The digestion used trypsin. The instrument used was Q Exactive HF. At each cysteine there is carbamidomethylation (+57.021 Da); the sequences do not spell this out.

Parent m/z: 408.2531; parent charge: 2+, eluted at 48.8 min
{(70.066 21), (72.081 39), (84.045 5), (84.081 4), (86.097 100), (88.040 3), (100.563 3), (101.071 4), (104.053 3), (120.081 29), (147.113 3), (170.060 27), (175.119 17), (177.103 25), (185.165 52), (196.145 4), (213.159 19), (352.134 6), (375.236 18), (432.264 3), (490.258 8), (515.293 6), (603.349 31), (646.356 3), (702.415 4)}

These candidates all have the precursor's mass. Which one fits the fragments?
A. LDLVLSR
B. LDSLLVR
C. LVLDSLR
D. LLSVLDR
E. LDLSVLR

Chosen: C (LVLDSLR). Matches (b and y ions) = 3 for A, 2 for B, 6 for C, 2 for D and 2 for E.

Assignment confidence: 99%
Assigned peaks: y1 = 175.12, y3 = 375.24, y4 = 490.26, y5 = 603.35, y6 = 702.42, b2 = 213.16, a2 = 185.17, immonium V = 72.08, immonium L/I = 86.10, immonium D = 88.04